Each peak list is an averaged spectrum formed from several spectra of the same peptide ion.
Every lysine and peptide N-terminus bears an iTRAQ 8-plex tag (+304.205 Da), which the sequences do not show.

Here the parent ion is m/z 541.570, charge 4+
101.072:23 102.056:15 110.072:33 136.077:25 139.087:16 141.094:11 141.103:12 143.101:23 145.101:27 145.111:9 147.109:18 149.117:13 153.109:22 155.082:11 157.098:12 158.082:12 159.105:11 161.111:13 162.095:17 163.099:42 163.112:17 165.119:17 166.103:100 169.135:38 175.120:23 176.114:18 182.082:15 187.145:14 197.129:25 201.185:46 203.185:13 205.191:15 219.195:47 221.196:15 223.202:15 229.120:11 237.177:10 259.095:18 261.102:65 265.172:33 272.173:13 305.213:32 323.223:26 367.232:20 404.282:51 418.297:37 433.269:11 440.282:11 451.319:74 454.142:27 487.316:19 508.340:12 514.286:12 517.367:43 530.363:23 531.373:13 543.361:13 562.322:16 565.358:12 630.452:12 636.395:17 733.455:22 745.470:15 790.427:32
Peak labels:
mz,ion
451.319,y1+
636.395,y3+
733.455,y4+
367.232,y4++
404.282,b1+
517.367,b2+
630.452,b3+
745.470,b4+
101.072,immonium Q
305.213,intact tag
Top candidate: VLLDNATATINPGQK
How sure: 99%
Runners-up: n/a
Modifications: only the fixed ones
Calculated mass: 2162.2520 Da

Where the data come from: The sample analysed here came from Escherichia coli. Acquired with HCD fragmentation.